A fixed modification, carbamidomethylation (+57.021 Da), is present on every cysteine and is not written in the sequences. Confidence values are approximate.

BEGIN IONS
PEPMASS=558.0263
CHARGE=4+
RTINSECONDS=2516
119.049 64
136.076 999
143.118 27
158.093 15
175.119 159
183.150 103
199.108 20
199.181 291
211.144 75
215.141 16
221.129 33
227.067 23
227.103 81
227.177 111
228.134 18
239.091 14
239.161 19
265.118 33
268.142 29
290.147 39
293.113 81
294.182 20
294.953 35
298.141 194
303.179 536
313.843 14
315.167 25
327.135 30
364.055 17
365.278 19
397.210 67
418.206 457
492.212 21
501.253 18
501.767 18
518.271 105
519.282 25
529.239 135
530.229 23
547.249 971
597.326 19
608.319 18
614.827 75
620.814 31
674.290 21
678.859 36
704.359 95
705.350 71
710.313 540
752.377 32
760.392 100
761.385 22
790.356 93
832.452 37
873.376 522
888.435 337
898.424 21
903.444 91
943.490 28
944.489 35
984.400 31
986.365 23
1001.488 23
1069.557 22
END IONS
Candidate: PPVSHWKPEAVQYYEDGAR (confidence 99%)
Modified residues: none
Cleavages seen: 11 of 18
Protein: Serine/threonine-protein phosphatase PGAM5, mitochondrial (PGAM5, Q96HS1)
Position in protein: 185-203
Observed mass: 2228.076 Da
Annotated peaks:
- 175.119: y1
- 303.179: y3
- 418.206: y4
- 547.249: y5
- 710.313: y6
- 873.376: y7
- 294.182: b3
- 518.271: b5
- 704.359: b6
- 832.452: b7
- 614.827: b11^2
- 678.859: b12^2
- 760.392: b13^2
- 158.093: y1-NH3
- 529.239: y5-H2O
- 984.400: y8-NH3
- 492.212: y8-H2O^2
- 199.108: internal PE-CO
- 227.103: internal PE
- 228.134: internal VQ
- 265.118: internal YE-CO
- 293.113: internal YE
- 298.141: internal PEA
- 327.135: internal YY
- 397.210: internal PEAV
- 136.076: Imm-Y

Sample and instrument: Organism: Homo sapiens. Peptide fragmentation: HCD.